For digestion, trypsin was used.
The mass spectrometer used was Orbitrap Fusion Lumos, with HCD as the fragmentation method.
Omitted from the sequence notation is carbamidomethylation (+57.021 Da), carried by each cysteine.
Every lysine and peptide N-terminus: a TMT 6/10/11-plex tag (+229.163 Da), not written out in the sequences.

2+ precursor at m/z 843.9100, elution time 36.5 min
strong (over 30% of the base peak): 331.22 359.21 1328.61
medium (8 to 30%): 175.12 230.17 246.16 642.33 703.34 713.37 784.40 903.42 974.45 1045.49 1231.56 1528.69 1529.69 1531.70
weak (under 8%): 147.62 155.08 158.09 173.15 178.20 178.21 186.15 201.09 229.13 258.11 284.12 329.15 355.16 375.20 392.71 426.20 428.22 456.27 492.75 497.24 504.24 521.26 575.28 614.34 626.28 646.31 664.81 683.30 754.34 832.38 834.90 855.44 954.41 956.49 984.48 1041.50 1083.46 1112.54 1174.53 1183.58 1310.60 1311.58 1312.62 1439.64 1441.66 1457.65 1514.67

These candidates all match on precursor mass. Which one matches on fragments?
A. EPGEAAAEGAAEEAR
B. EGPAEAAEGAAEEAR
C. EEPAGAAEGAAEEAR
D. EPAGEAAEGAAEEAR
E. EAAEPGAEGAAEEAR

Candidate A. The b and y ion matches total 27 for A, 23 for B, 22 for C, 24 for D and 20 for E.

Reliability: confident
Peak annotations: 155.08 = PG internal, 158.09 = y1-NH3, 175.12 = y1, 201.09 = EA internal, 229.13 = y2-NH3, 230.17 = tag ion, 246.16 = y2, 258.11 = GEA internal, 284.12 = PGE internal, 329.15 = GEAA internal, 331.22 = a1, 355.16 = PGEA internal, 359.21 = b1, 375.20 = y3, 426.20 = PGEAA internal, 456.27 = b2, 497.24 = PGEAAA internal, 504.24 = y4, 575.28 = y5, 614.34 = a4, 642.33 = b4, 646.31 = y6, 664.81 = y14++, 703.34 = y7, 713.37 = b5, 784.40 = b6, 832.38 = y8, 834.90 = parent-H2O++, 855.44 = b7, 903.42 = y9, 956.49 = a8, 974.45 = y10, 984.48 = b8, 1041.50 = b9, 1045.49 = y11, 1112.54 = b10, 1174.53 = y12, 1183.58 = b11, 1231.56 = y13, 1310.60 = y14-H2O, 1311.58 = y14-NH3, 1312.62 = b12, 1328.61 = y14, 1441.66 = b13